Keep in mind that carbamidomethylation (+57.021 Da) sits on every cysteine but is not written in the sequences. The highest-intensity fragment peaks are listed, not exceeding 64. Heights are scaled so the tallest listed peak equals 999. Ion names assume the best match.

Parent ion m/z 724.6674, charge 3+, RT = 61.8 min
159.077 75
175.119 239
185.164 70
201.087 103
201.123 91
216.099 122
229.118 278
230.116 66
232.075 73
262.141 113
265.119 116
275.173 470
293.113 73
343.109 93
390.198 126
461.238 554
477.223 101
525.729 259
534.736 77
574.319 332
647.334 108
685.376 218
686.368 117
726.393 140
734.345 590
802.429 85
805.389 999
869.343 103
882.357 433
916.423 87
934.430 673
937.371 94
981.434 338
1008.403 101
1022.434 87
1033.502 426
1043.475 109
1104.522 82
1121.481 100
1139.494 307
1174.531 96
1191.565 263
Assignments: y3 +GAK at 275.173, y4 +D at 390.198, y5 +A at 461.238, y6 +I at 574.319, y7 +C at 734.345, y8 +A at 805.389, y9 +E at 934.430, y10 +V at 1033.502, y11 +A at 1104.522, y12 +S at 1191.565, b2 +ID at 229.118, b8 at 882.357, b9 +V at 981.434, b10 2+ +S at 534.736, b11 +A at 1139.494, y9-H2O at 916.423, y12-NH3 at 1174.531, b10-H2O 2+ at 525.729, b11-H2O at 1121.481, a2 at 201.123, int. SA at 159.077, int. EA at 201.087, int. SQ at 216.099, int. AC at 232.075
Candidate: IDGDHESQVSAVEACIADGAK (0.99)
Mods: only the fixed ones
Molecular formula: C88H142N26O36S
Monoisotopic mass: 2170.9801 Da
Matched intensity: 77%
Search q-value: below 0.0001
Protein's organism: Paracoccus denitrificans
Precursor neutral mass: 2170.980 Da
Order not shown by the fragments: I1-D2, G3-Q8, G19-K21

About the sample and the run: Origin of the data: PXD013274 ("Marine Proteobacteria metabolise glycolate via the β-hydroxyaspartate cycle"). Sample from Paracoccus denitrificans PD1222. Sample conditions: strain: PD1222; material: cells; time: mid-exponential phase; extract: SDS lysate, tryptic peptides (SP3). The proteins underwent trypsin digestion. MS instrument: Q Exactive.